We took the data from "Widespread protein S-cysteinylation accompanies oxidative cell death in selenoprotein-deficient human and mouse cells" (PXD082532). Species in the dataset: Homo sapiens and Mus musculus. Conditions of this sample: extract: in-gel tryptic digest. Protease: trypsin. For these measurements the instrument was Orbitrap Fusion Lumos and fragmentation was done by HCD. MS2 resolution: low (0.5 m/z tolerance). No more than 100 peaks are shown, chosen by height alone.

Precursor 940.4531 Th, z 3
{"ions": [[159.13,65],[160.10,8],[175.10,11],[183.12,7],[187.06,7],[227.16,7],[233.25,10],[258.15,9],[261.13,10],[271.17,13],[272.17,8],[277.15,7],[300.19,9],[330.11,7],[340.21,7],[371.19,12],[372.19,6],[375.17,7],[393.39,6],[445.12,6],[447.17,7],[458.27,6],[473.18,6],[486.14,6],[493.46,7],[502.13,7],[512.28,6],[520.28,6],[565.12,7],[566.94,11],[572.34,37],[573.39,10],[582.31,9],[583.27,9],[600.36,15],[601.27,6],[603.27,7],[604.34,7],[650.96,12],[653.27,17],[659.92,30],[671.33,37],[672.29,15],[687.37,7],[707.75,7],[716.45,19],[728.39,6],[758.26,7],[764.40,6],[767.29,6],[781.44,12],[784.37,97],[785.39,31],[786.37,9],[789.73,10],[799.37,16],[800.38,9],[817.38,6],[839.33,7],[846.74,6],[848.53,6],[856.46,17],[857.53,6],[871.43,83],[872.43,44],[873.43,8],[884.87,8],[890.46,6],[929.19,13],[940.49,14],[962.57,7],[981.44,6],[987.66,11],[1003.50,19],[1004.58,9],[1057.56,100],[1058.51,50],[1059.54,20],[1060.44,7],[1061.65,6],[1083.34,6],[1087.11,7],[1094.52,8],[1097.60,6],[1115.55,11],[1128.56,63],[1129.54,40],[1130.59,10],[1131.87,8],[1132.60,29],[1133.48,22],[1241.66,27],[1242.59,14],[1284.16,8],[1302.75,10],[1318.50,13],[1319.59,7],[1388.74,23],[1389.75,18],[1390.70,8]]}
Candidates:
  (ac)-LDSQNAQGFEWLFLAWSPDNSPVR | likely, 70%
  another sequence or form | unlikely, 30%
Measured neutral mass: 2818.337 Da
Explained peaks: 1057.56 is y9, 784.37 is y7, 871.43 is y8, 159.13 is imm(W), 1128.56 is y10, 1058.51 is y9 M+1, 872.43 is y8 M+1, 1129.54 is y10 M+1, 671.33 is b6, 572.34 is y5, 785.39 is y7 M+1, 659.92 is b11²⁺, 1132.60 is b10, 1241.66 is y11, 1388.74 is y12, 1133.48 is b10 M+1, 716.45 is b12²⁺, 1003.50 is b9, 1389.75 is y12 M+1, 653.27 is b6-H2O, 856.46 is b8, 799.37 is b7, 600.36 is b5, 672.29 is b6 M+1, 1242.59 is y11 M+1, 271.17 is b2, 1318.50 is b11, 371.19 is y3, 566.94 is b10²⁺, 1115.55 is b19-H2O²⁺ or b10-NH3, 175.10 is y1, 573.39 is y5 M+1, 582.31 is b5-H2O, 800.38 is b7 M+1, 1004.58 is b9 M+1, 839.33 is b8-NH3, 340.21 is b3-H2O, 687.37 is y6, 330.11 is a3, 1319.59 is b11 M+1, 857.53 is b8 M+1, 486.14 is b4, 458.27 is y4, 601.27 is b5 M+1